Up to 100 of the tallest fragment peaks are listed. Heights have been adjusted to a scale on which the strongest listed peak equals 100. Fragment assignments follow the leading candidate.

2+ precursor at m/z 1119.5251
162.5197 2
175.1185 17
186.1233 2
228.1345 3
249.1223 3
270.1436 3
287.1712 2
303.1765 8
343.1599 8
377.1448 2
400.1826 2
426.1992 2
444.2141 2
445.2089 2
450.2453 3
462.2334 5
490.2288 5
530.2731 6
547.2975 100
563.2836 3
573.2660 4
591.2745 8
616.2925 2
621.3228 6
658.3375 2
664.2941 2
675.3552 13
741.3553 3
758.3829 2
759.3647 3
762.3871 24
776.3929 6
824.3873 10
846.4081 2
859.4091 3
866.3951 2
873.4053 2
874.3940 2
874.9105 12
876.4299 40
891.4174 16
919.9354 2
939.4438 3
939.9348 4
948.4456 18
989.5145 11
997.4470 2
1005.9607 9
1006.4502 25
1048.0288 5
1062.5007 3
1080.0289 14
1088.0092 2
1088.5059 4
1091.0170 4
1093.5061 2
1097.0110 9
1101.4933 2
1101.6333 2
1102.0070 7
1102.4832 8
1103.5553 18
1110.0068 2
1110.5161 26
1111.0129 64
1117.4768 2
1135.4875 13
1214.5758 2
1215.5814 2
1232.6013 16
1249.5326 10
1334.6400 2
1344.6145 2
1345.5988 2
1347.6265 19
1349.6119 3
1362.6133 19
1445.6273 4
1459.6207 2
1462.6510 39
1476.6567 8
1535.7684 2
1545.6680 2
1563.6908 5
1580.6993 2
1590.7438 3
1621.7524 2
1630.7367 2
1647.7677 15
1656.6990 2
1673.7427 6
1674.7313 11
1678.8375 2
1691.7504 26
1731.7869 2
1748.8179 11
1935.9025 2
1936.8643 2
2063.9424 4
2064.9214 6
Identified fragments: y1 (175.1185), y2 (303.1765), y3 (450.2453), y4 (547.2975), y5 (675.3552), y6 (762.3871), y7 (876.4299), y8 (989.5145), y9 (1103.5553), y10 (1232.6013), y11 (1347.6265), y12 (1462.6510), y13 (1647.7677), y13^2 (824.3873), y14 (1748.8179), y14^2 (874.9105), y15^2 (948.4456), y16^2 (1005.9607), y17^2 (1062.5007), y18^2 (1091.0170), b3 (228.1345), b4 (343.1599), b5 (490.2288), b6 (591.2745), b7 (776.3929), b8 (891.4174), b9 (1006.4502), b10 (1135.4875), b11 (1249.5326), b12 (1362.6133), b13 (1476.6567), b14 (1563.6908), b15 (1691.7504), b18 (2063.9424), y4-17 (530.2731), y7-17 (859.4091), y10-17 (1215.5814), y12-17 (1445.6273), y13-17 (1630.7367), y14-17 (1731.7869), y14-17^2 (866.3951), y15-18^2 (939.4438), y15-17^2 (939.9348), y16-17^2 (997.4470), b6-18 (573.2660), b7-18 (758.3829), b7-17 (759.3647), b8-18 (873.4053), b8-17 (874.3940), b10-18 (1117.4768), b12-18 (1344.6145), b12-17 (1345.5988), b13-17 (1459.6207), b14-18 (1545.6680), b15-18 (1673.7427), b15-17 (1674.7313), a5 (462.2334), a6 (563.2836), precursor-18^2 (1110.5161), precursor-17^2 (1111.0129), internal-FT (249.1223), internal-TK[Carbamidomethyl] (287.1712)
Assignment: GGLDFTK[Carbamidomethyl]DDENINSQPFQR
Probability: 90%
Mods: carbamidomethylation on K7 | Backbone bonds with an ion: 18 of 18 | Residues the ladder does not order: none

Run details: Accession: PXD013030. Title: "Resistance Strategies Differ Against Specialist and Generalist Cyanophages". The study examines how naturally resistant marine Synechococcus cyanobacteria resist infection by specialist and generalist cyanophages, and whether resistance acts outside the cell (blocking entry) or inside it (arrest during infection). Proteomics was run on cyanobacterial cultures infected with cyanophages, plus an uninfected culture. Experimental condition: organism: Synechococcus; treatment: cyanophage infection. The protease here was trypsin. Data were collected with HCD fragmentation on Q Exactive.